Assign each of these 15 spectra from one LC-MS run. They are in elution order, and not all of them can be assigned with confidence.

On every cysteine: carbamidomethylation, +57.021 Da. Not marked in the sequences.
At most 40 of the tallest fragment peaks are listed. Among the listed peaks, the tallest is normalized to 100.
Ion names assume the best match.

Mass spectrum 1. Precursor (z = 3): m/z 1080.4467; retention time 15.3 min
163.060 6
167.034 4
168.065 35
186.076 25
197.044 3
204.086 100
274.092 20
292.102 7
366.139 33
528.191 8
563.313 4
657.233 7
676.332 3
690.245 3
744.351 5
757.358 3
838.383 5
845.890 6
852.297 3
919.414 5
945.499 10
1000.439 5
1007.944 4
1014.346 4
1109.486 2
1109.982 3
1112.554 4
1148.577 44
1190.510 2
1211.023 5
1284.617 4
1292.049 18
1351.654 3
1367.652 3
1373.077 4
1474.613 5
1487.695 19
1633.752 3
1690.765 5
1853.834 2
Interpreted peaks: no assignments
Top hit: none found
Measured neutral mass: 3238.318 Da

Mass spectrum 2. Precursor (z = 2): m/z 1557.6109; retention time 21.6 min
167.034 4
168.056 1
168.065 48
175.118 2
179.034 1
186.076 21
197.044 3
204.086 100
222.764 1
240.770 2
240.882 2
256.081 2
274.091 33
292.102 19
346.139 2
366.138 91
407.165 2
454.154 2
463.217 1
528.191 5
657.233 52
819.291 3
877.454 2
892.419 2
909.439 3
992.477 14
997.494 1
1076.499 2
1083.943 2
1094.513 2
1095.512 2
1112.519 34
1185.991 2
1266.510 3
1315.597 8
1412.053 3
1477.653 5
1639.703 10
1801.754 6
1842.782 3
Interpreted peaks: 204.086 is HexNAc oxonium; 366.138 is HexHexNAc oxonium; 657.233 is HexHexNAcNeuAc oxonium; 168.065 is HexNAc-2H2O oxonium; 1112.519 is Y1; 274.091 is NeuAc-H2O oxonium; 186.076 is HexNAc-H2O oxonium; 292.102 is NeuAc oxonium; 1639.703 is Y4; 1315.597 is Y2; 1801.754 is Y5; 528.191 is Hex2HexNAc oxonium; 1477.653 is Y3; 909.439 is Y0; 175.118 is y1; 346.139 is b3-H2O; 463.217 is b4
Top hit: DTFVN[+2204.7724]ASR
How sure: 90%
Mods: an N-glycan of composition HexNAc4Hex5NeuAc2 on N5; Monoisotopic mass: 3113.2076 Da; Measured neutral mass: 3113.207 Da

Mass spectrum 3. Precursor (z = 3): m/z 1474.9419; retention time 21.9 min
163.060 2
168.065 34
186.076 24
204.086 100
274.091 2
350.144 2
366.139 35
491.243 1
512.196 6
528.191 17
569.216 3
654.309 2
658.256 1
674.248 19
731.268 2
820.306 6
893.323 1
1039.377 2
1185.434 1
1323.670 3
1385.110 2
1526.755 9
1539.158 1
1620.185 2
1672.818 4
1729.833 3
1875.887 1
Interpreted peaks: 204.086 is HexNAc oxonium; 366.139 is HexHexNAc oxonium; 168.065 is HexNAc-2H2O oxonium; 186.076 is HexNAc-H2O oxonium; 528.191 is Hex2HexNAc oxonium; 1526.755 is Y1; 512.196 is HexHexNAcFuc oxonium; 1672.818 is Y1+Fuc; 1323.670 is Y0; 1729.833 is Y2; 274.091 is NeuAc-H2O oxonium; 654.309 is y5; 1875.887 is Y2+Fuc; 491.243 is y4
Top hit: IVNETLYENTK carrying about 3098 Da of N-glycan of unsettled composition, taking the precursor as the M+1 isotope peak
How sure: 90%
Measured neutral mass: 4421.804 Da

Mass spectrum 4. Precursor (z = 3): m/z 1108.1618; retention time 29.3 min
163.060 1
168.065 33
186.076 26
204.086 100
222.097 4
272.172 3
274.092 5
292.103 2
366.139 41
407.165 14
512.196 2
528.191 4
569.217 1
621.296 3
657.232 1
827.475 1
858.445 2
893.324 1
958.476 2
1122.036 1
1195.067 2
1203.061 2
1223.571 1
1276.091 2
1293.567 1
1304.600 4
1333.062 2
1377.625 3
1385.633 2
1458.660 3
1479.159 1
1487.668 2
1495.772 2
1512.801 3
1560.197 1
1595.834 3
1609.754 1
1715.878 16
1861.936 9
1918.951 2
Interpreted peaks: no assignments
Top hit: none found
Measured neutral mass: 3321.464 Da

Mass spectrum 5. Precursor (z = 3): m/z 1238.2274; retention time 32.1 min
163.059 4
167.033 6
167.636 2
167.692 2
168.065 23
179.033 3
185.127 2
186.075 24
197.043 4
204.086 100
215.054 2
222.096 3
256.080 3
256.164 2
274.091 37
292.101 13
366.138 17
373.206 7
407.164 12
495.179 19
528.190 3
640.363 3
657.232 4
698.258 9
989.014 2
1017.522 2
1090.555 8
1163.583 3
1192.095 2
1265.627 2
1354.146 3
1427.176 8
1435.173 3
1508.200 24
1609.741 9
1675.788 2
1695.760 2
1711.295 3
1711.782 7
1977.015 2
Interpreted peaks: 204.086 is HexNAc oxonium; 274.091 is NeuAc-H2O oxonium; 186.075 is HexNAc-H2O oxonium; 168.065 is HexNAc-2H2O oxonium; 366.138 is HexHexNAc oxonium; 292.101 is NeuAc oxonium; 1090.555 is Y1^2; 373.206 is y3; 657.232 is HexHexNAcNeuAc oxonium; 640.363 is y6; 1435.173 is Y5^2; 1354.146 is Y4^2; 528.190 is Hex2HexNAc oxonium; 1163.583 is Y1+Fuc^2; 1192.095 is Y2^2; 989.014 is Y0^2; 256.164 is b3; 1977.015 is Y0; 185.127 is b2; 1017.522 is y9
Top hit: ALAYGEKN[+1735.6293]LTFEGPLPEK
How sure: 90%
Mods: an N-glycan of composition HexNAc4Hex3Fuc1NeuAc1 on N8; Monoisotopic mass: 3711.6548 Da; Measured neutral mass: 3711.660 Da

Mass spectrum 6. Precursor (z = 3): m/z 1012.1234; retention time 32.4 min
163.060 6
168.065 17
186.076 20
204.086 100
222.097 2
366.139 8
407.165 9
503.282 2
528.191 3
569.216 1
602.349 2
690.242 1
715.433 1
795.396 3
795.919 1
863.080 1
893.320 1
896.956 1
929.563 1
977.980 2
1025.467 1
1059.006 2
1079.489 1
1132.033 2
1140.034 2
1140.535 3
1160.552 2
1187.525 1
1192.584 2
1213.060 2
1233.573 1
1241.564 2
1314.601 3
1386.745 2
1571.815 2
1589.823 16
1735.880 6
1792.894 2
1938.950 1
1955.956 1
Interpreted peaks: 204.086 is HexNAc oxonium; 186.076 is HexNAc-H2O oxonium; 168.065 is HexNAc-2H2O oxonium; 1589.823 is Y1; 366.139 is HexHexNAc oxonium; 1735.880 is Y1+Fuc; 1140.535 is Y5^2 M+1; 528.191 is Hex2HexNAc oxonium; 503.282 is y4; 1059.006 is Y4^2; 1386.745 is Y0; 1792.894 is Y2; 602.349 is y5; 977.980 is Y3^2; 1140.034 is Y5^2; 715.433 is y6; 896.956 is Y2^2; 929.563 is y8; 1938.950 is Y2+Fuc
Top hit: EVN[+1647.6132]DTLLVNELK
How sure: 90%
Mods: an N-glycan of composition HexNAc5Hex3Fuc1 on N3; Monoisotopic mass: 3033.3535 Da; Measured neutral mass: 3033.348 Da

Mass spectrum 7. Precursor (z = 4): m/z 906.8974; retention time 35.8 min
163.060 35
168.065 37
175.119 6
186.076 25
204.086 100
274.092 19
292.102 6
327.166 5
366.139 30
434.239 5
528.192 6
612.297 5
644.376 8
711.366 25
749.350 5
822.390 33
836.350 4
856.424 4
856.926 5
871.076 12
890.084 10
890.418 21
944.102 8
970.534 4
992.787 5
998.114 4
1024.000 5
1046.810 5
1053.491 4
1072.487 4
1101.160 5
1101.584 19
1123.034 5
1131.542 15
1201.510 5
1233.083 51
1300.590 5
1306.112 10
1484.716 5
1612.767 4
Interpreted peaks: 204.086 is HexNAc oxonium; 1233.083 is Y1^2; 168.065 is HexNAc-2H2O oxonium; 822.390 is Y1^3; 366.139 is HexHexNAc oxonium; 186.076 is HexNAc-H2O oxonium; 890.418 is Y2^3 M+1; 1131.542 is Y0^2; 871.076 is Y1+Fuc^3; 1306.112 is Y1+Fuc^2; 890.084 is Y2^3; 944.102 is Y3^3; 175.119 is y1; 528.192 is Hex2HexNAc oxonium; 1201.510 is y9; 1024.000 is y17^2; 1484.716 is y12; 1300.590 is y10; 856.926 is y14^2 M+1; 836.350 is y6; 1072.487 is y8; 1612.767 is y13; 998.114 is Y4^3; 856.424 is y14^2
Top hit: TNSTFVQALVEHVKEECDR carrying about 1362 Da of N-glycan of unsettled composition
How sure: 90%
Measured neutral mass: 3623.560 Da

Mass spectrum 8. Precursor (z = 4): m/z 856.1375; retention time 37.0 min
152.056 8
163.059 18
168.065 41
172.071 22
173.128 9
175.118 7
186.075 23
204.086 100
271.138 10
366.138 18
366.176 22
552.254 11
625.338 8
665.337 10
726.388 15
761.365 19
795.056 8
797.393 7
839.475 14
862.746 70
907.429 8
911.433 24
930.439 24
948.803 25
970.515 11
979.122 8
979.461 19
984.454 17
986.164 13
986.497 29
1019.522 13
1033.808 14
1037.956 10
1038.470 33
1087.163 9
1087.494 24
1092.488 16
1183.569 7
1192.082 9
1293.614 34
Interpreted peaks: 204.086 is HexNAc oxonium; 862.746 is Y1^3; 168.065 is HexNAc-2H2O oxonium; 1293.614 is Y1^2; 1038.470 is Y4^3; 930.439 is Y2^3; 911.433 is Y1+Fuc^3; 186.075 is HexNAc-H2O oxonium; 366.176 is b3; 979.461 is Y2+Fuc^3 M+1; 366.138 is HexHexNAc oxonium; 984.454 is Y3^3; 1092.488 is Y5^3; 726.388 is y6; 839.475 is y7; 552.254 is b4; 970.515 is y8; 665.337 is b5; 1192.082 is Y0^2; 979.122 is Y2+Fuc^3; 625.338 is y5; 795.056 is Y0^3; 175.118 is y1
Top hit: LDHWLMSN[+1038.3751]SSELMITHALER
How sure: 90%
Mods: an N-glycan of composition HexNAc2Hex3Fuc1 on N8; Monoisotopic mass: 3420.5212 Da; Measured neutral mass: 3420.521 Da

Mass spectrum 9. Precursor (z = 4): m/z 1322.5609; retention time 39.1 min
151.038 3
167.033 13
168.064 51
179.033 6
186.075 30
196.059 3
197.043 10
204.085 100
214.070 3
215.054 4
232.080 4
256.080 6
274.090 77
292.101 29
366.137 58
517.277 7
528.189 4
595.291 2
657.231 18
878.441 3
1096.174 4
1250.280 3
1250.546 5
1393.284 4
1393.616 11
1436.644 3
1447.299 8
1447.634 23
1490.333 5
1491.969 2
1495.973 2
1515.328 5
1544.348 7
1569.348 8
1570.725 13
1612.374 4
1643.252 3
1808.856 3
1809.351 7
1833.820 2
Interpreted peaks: no assignments
Top hit: no reliable match
Measured neutral mass: 5286.214 Da

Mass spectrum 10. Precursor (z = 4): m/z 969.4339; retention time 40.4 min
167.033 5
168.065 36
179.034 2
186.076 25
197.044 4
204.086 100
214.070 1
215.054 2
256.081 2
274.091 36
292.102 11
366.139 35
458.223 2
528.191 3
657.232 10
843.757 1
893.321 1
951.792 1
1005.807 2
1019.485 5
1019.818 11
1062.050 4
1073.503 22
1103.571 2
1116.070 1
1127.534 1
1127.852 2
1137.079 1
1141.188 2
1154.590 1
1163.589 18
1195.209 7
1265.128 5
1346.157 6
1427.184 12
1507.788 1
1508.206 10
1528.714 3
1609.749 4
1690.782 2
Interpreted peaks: no assignments
Top hit: no peptide assigned
Measured neutral mass: 3873.706 Da

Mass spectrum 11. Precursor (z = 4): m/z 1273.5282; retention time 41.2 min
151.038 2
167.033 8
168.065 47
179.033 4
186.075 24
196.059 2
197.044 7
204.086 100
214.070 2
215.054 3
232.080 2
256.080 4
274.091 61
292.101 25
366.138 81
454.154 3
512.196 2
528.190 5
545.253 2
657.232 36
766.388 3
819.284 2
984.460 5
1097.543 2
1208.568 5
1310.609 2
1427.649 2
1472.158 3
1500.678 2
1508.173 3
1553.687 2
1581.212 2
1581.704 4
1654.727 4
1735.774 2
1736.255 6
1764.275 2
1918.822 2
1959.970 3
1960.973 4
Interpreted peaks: no assignments
Top hit: unknown
Measured neutral mass: 5090.084 Da

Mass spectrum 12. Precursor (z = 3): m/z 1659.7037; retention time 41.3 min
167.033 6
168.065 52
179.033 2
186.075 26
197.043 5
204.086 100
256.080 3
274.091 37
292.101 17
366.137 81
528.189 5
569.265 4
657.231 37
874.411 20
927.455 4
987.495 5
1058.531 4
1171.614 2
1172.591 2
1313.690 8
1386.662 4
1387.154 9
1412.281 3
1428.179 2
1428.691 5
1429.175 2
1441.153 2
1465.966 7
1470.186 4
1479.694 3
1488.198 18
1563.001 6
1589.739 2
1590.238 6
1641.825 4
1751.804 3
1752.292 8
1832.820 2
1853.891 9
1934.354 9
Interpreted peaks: 204.086 is HexNAc oxonium; 366.137 is HexHexNAc oxonium; 168.065 is HexNAc-2H2O oxonium; 274.091 is NeuAc-H2O oxonium; 657.231 is HexHexNAcNeuAc oxonium; 186.075 is HexNAc-H2O oxonium; 874.411 is y8; 1488.198 is Y1^2; 292.101 is NeuAc oxonium; 1853.891 is y18; 1387.154 is Y0^2 M+1; 1313.690 is y13; 1590.238 is Y2^2 M+1; 987.495 is y9; 528.189 is Hex2HexNAc oxonium; 927.455 is y18^2; 1058.531 is y10; 1386.662 is Y0^2; 1641.825 is y16; 569.265 is y5; 1589.739 is Y2^2; 1171.614 is y11; 1832.820 is Y5^2
Top hit: N[+2204.7724]ISDGFDGIPDNVDAALALPAHSYSGR
How sure: 90%
Mods: an N-glycan of composition HexNAc4Hex5NeuAc2 on N1; Monoisotopic mass: 4976.0875 Da; Measured neutral mass: 4976.089 Da

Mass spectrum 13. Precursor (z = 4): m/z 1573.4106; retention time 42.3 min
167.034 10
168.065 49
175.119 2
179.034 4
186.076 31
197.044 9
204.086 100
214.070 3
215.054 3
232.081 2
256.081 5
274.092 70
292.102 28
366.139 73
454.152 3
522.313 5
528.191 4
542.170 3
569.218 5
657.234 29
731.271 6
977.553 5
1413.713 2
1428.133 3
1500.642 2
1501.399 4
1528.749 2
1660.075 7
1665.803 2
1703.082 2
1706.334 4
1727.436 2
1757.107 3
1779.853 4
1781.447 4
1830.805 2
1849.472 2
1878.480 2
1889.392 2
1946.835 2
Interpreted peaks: no assignments
Top hit: none found
Measured neutral mass: 6289.613 Da

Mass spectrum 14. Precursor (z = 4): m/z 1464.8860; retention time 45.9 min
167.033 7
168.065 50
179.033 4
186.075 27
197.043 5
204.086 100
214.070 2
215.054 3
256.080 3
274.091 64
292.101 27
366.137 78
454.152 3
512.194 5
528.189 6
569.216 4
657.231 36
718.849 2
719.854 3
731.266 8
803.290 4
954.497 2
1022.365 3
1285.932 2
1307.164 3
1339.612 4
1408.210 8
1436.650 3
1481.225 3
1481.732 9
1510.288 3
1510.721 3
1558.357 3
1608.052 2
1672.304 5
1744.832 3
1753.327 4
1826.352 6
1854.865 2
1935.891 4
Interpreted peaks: no assignments
Top hit: none found
Measured neutral mass: 5855.515 Da

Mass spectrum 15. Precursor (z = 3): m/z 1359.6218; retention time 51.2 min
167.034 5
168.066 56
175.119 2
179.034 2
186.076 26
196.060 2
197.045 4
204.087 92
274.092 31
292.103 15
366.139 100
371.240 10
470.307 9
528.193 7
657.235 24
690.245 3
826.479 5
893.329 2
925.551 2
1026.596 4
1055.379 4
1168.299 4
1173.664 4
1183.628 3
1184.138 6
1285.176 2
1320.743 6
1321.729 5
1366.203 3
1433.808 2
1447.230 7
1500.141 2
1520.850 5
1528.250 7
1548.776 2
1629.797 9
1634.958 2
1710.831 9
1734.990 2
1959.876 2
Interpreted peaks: 366.139 is HexHexNAc oxonium; 204.087 is HexNAc oxonium; 168.066 is HexNAc-2H2O oxonium; 274.092 is NeuAc-H2O oxonium; 186.076 is HexNAc-H2O oxonium; 657.235 is HexHexNAcNeuAc oxonium; 292.103 is NeuAc oxonium; 371.240 is y3; 470.307 is y4; 1528.250 is Y5^2; 528.193 is Hex2HexNAc oxonium; 1447.230 is Y4^2; 1320.743 is y11; 1184.138 is Y1^2 M+1; 826.479 is y7; 1520.850 is y13; 1173.664 is y10; 1026.596 is y9; 1366.203 is Y3^2; 1183.628 is Y1^2; 175.119 is y1; 1285.176 is Y2^2; 925.551 is y8; 1734.990 is y15; 1433.808 is y12
Top hit: VSN[+1913.6770]QTLSLFFTVLQDVPVR
How sure: 90%
Mods: an N-glycan of composition HexNAc4Hex5NeuAc1 on N3; Monoisotopic mass: 4075.8506 Da; Measured neutral mass: 4075.844 Da

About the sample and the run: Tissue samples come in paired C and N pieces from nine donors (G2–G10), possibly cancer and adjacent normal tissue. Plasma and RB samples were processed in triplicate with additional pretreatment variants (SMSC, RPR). The protein sample was treated with trypsin for digestion. Ions fragmented via HCD.